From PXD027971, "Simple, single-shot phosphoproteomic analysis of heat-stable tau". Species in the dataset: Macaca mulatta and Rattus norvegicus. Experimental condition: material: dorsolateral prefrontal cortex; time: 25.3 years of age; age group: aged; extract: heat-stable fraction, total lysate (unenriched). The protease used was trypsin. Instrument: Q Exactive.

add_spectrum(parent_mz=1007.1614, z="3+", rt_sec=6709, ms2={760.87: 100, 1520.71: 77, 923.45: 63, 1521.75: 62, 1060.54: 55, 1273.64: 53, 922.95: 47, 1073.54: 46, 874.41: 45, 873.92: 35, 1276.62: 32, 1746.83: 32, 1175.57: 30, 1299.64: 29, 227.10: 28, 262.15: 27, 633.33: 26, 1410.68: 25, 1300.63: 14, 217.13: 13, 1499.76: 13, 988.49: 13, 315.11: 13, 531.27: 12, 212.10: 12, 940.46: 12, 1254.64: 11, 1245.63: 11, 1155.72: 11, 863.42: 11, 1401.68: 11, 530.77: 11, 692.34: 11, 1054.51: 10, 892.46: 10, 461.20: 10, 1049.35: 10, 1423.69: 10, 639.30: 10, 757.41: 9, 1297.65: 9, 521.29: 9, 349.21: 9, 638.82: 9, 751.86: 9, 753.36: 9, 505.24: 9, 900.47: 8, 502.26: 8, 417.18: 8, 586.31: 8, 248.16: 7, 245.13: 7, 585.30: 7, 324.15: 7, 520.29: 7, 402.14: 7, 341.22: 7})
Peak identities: 262.15: y2 +SR | 505.24: y4 +EN | 633.33: y5 +K | 502.26: y8++ +EIQ | 1060.54: y9 +G | 530.77: y9++ | 1175.57: y10 +N[+0.9840] | 1276.62: y11 +T | 638.82: y11++ | 1423.69: y12 +F | 1520.71: y13 +P | 760.87: y13++ | 1746.83: y15 +PE | 873.92: y15++ | 940.46: y25+++ | 892.46: b8 | 1273.64: b12 | 1499.76: b14 +PE | 922.95: b17++ +PFT | 245.13: y2-NH3 | 751.86: y13-H2O++ | 1401.68: y25-NH3++ | 988.49: b9-H2O | 863.42: b16-H2O++ | 227.10: internal-PE | 324.15: internal-PEP | 461.20: internal-PFTN[+0.9840] | 692.34: internal-PSQEHL | 531.27: y9++ 13C | 874.41: y15++ 13C | 923.45: b17++ 13C
Suggested sequence: VTPSQEHLNGPLPEPFTN[+0.9840]GEIQKENSR
Confidence: very likely, 90%
Modifications: deamidation on N18 | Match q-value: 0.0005 | Neutral mass: 3018.462 Da | Order not fixed by the main ion series: V1-T2, P3-L8, N9-L12, P13-E14, E20-Q22, E24-N25, S26-R27